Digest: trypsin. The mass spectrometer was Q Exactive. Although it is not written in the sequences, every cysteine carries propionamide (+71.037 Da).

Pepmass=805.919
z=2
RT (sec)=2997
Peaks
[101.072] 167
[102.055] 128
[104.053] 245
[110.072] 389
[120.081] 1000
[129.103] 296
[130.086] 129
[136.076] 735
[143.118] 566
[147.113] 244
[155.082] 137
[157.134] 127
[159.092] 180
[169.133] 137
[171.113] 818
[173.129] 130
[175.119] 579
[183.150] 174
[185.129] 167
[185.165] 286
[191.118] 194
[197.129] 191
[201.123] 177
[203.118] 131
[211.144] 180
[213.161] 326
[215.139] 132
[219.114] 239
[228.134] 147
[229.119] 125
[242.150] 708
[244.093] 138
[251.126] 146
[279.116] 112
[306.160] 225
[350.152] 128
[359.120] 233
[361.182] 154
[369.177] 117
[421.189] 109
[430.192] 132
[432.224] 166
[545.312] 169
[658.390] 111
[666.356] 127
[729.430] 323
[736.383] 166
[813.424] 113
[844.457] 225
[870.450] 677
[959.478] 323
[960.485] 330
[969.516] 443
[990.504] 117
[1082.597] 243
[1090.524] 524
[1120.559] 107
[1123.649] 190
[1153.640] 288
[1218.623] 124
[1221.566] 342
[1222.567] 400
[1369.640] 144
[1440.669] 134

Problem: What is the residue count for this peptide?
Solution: Length: 16 residues.

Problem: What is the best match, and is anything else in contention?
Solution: AGDDVALVGFGSFTVR
ID confidence: 90%

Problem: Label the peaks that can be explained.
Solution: 101.07 -> a2, 120.08 -> imm(F), 175.12 -> y1, 244.09 -> b3, 359.12 -> b4, 666.36 -> y6, 813.42 -> y7, 870.45 -> y8, 969.52 -> y9, 1082.60 -> y10, 1153.64 -> y11

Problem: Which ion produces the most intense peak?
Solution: You are looking at imm(F) at m/z 120.081, which corresponds to the immonium ion of phenylalanine.

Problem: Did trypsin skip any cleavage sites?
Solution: No missed cleavages.

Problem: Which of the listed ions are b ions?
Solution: b3 and b4.